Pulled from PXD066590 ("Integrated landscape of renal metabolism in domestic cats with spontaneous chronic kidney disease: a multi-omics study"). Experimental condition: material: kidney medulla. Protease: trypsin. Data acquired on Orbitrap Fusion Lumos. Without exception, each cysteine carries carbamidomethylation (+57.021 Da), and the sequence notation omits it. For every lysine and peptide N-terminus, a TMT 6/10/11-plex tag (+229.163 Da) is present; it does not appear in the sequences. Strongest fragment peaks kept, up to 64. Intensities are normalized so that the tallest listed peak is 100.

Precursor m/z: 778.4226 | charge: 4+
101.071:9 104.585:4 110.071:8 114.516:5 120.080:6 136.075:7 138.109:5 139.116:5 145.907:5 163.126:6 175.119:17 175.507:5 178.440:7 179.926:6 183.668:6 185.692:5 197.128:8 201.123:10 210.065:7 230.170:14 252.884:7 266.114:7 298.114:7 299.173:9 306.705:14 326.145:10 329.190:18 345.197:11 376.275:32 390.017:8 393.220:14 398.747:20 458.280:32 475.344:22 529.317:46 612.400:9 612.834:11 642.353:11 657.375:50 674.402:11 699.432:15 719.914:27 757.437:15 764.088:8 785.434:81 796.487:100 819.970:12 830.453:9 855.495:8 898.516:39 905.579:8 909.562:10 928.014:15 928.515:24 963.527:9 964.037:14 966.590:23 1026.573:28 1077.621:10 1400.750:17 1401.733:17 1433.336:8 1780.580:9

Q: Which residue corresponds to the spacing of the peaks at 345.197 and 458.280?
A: The spacing comes out at 113.083. That corresponds to leucine or isoleucine (L/I), residue mass 113.084.

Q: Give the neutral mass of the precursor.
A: Using (m/z − 1.00728) × 4, the mass is 3109.661 Da.

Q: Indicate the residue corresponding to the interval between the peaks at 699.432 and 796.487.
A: They sit 97.055 apart, and that matches proline (P) (residue mass 97.053).

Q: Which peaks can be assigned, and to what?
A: {"101.071": "immonium Q", "110.071": "immonium H", "201.123": "SL internal", "230.170": "cleaved tag", "299.173": "IQG internal", "306.705": "y3²⁺", "345.197": "b1", "376.275": "y1", "398.747": "y5²⁺", "458.280": "b2", "475.344": "y2", "529.317": "b3", "612.400": "y3", "657.375": "b4", "699.432": "y4", "719.914": "y12²⁺", "757.437": "a5", "785.434": "b5", "796.487": "y5", "819.970": "y14²⁺", "855.495": "y15²⁺", "898.516": "b6", "909.562": "y6", "966.590": "y7", "1026.573": "b7", "1077.621": "y8-NH3"}

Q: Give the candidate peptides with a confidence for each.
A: DIAQQLQNTCASLGSSIQGLPSHVK, confident, 99%

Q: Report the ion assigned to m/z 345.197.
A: Identity of m/z 345.197: b1 - the first residue (D), charge 1+.

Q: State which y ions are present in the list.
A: y1, y2, y3, y4, y5, y6, y7, y12, y14 and y15.

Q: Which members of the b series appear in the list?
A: b1, b2, b3, b4, b5, b6 and b7.

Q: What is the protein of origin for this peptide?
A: Perilipin (PLIN3, A0ABI8AS21), residues 342 to 366.